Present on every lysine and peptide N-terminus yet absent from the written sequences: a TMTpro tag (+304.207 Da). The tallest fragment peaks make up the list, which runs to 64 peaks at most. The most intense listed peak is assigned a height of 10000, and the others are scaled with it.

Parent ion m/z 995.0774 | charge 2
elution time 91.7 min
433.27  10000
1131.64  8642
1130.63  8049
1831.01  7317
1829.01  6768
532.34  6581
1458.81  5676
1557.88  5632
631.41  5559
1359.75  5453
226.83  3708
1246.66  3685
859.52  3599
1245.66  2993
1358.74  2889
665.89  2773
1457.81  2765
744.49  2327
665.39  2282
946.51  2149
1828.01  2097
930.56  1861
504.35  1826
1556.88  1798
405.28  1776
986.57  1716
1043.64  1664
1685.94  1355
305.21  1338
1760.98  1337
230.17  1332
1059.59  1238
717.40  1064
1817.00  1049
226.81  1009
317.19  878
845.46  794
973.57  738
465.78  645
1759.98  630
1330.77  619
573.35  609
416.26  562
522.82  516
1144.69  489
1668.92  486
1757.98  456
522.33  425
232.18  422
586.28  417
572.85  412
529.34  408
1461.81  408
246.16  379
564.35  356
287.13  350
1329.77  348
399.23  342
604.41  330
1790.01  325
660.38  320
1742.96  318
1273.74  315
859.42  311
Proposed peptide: QVVIDAITQGMLVAAR [0.99]
Mods: only the fixed ones; Chemical formula: C81[13C]7H154N22[15N]2O25S; Monoisotopic mass: 1988.1413 Da; Precursor error: -0.5 ppm; Explained intensity: 57%; Source protein: Transcription termination/antitermination protein NusA (nusA, Q6MMS7); Location: 25-40; Organism: Bdellovibrio bacteriovorus
Peak assignments: 246.16 = y2 | 287.13 = int. TQG | 305.21 = cleaved tag | 317.19 = y3 | 399.23 = y4-NH3 | 405.28 = a1 | 416.26 = y4 | 433.27 = b1 | 504.35 = a2 | 529.34 = y5 | 532.34 = b2 | 631.41 = b3 | 660.38 = y6 | 717.40 = y7 | 744.49 = b4 | 845.46 = y8 | 859.52 = b5 | 930.56 = b6 | 946.51 = y9 | 1043.64 = b7 | 1059.59 = y10 | 1130.63 = y11 | 1131.64 = y11 isotope | 1144.69 = b8 | 1245.66 = y12 | 1246.66 = y12 isotope | 1329.77 = b10 | 1358.74 = y13 | 1457.81 = y14 | 1556.88 = y15

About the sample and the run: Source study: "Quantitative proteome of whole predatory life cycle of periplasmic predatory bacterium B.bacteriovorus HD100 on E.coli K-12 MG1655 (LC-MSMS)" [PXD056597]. Sample organism: Bdellovibrio bacteriovorus HD100. Sample details: strain: HD100 and K-12 MG1655; material: cell pellet; genotype: wild type; medium: Ca/HEPES buffer. Cleavage enzyme: trypsin. The measurements were made on Orbitrap Fusion Lumos.